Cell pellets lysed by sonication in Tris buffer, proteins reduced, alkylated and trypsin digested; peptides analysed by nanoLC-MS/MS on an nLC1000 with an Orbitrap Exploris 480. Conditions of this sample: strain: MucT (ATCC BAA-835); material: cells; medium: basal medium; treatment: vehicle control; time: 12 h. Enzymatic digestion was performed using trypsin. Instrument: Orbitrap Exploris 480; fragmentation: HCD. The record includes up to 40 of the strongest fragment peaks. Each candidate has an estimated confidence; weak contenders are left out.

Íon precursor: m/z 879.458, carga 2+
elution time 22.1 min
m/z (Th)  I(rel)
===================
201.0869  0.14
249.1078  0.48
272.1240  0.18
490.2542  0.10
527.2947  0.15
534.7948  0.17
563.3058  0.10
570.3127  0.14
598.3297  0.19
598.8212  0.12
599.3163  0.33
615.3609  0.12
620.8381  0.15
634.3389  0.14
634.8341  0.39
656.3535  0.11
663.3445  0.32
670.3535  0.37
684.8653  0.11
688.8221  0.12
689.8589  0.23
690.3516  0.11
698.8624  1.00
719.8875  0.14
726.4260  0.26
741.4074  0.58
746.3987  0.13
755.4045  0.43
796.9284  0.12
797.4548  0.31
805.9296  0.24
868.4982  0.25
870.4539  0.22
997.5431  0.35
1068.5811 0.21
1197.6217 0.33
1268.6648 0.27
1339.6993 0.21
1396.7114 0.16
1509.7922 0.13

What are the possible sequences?
AALRDAKAAEAEAAGITE, 0.99

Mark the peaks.
- 249.1078: y2
- 490.2542: y5
- 527.2947: b5
- 598.3297: b6
- 726.4260: b7
- 797.4548: b8
- 868.4982: b9
- 997.5431: b10
- 1068.5811: b11
- 534.7948: b11(2+)
- 1197.6217: b12
- 599.3163: b12(2+)
- 1268.6648: b13
- 634.8341: b13(2+)
- 1339.6993: b14
- 670.3535: b14(2+)
- 1396.7114: b15
- 698.8624: b15(2+)
- 1509.7922: b16
- 755.4045: b16(2+)
- 805.9296: b17(2+)
- 689.8589: b15-18(2+)
- 690.3516: b15-17(2+)
- 746.3987: b16-18(2+)
- 796.9284: b17-18(2+)
- 870.4539: p-18(2+)
- 201.0869: int AE
- 272.1240: int AAE